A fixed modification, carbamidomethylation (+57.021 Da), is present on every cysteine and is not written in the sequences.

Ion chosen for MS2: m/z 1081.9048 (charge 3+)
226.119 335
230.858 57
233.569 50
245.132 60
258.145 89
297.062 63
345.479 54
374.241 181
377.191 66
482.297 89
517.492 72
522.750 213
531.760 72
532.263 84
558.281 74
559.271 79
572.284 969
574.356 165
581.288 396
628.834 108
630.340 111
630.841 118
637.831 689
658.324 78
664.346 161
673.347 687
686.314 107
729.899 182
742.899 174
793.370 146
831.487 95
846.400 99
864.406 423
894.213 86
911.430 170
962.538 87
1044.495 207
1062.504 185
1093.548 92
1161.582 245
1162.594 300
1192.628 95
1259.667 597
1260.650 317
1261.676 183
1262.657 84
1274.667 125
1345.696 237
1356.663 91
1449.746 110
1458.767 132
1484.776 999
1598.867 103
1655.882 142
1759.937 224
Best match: HPALCDVAPTVLAIMGLPQPAEMTGVSIVQK - probable, 90%
PTMs: only the fixed ones; Error: +1.9 ppm; Backbone bonds with an ion: 14 of 30; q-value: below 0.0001; Precursor neutral mass: 3242.693 Da; Order taken from the database: H1-V7, P9-T10, M15-L17, P18-Q19, A21-E22, T24-V26, S27-I28, V29-K31
Matched peaks: y3 374.241, y5 574.356, y8 831.487, y9 962.538, y11 1162.594, y12 1259.667, y12++ 630.340, y14 1484.776, y14++ 742.899, b7 793.370, b8 864.406, b10 1062.504, b10++ 531.760, b11 1161.582, b11++ 581.288, b12 1274.667, b12++ 637.831, b13 1345.696, b13++ 673.347, b14 1458.767, b14++ 729.899, b17 1759.937, y2-NH3 258.145, b8-H2O 846.400, b10-H2O 1044.495, b10-H2O++ 522.750, b11-H2O++ 572.284, b12-H2O++ 628.834, b13-H2O++ 664.346, int. PQ 226.119, int. IM 245.132, int. PTVLA 482.297, b10++ 13C 532.263, y12++ 13C 630.841

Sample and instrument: Proteins were subjected to digestion with trypsin. Fragmented by HCD.